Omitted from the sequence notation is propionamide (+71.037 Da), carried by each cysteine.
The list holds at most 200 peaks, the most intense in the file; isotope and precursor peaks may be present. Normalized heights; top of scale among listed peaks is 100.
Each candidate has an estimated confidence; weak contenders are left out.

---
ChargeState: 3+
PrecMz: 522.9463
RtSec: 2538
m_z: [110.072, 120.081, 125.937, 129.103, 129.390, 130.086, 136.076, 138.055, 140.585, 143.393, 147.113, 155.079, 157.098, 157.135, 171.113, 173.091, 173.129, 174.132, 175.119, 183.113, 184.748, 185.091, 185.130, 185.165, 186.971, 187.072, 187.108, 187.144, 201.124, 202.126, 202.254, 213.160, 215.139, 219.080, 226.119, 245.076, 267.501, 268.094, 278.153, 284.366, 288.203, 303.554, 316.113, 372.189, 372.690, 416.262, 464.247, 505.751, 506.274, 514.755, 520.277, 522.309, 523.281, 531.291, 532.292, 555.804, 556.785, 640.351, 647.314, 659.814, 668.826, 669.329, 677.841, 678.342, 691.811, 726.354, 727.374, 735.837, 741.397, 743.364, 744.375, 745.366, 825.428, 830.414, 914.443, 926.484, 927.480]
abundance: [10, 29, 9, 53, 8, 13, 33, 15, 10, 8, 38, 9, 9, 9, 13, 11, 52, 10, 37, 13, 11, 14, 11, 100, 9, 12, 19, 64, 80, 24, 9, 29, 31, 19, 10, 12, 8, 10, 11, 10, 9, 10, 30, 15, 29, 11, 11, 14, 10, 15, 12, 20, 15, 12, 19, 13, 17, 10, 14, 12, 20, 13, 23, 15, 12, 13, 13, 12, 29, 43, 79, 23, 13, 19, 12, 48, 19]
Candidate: LVEDALGQTSHQLR (0.99)
Modifications: none
Mass error: +0.6 ppm
Intensity explained: 25%
Source protein: Rho guanine nucleotide exchange factor 37 (ARHGEF37, F1MJ96)
Precursor neutral mass: 1565.817 Da
Stretches of unproven order: E3-D4, A5-L6, G7-Q8, S10-H11
Identified fragments: 185.165 [a2], 926.484 [y8], 175.119 [y1], 316.113 [EDA internal], 741.397 [y6], 213.160 [b2], 677.841 [y12++], 927.480 [y8 isotope], 678.342 [y12++ isotope], 555.804 [y10++], 727.374 [y13++], 416.262 [y3], 640.351 [y5], 110.072 [imm(H)], 288.203 [y2]

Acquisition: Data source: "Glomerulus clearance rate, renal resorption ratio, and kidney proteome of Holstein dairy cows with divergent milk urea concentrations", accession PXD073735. Sample: Bos taurus. Recorded for this sample: strain: German Holstein; material: kidney cortex and medulla; medium: total mixed ration, 15% crude protein. Protease: trypsin. Measured on Q Exactive HF.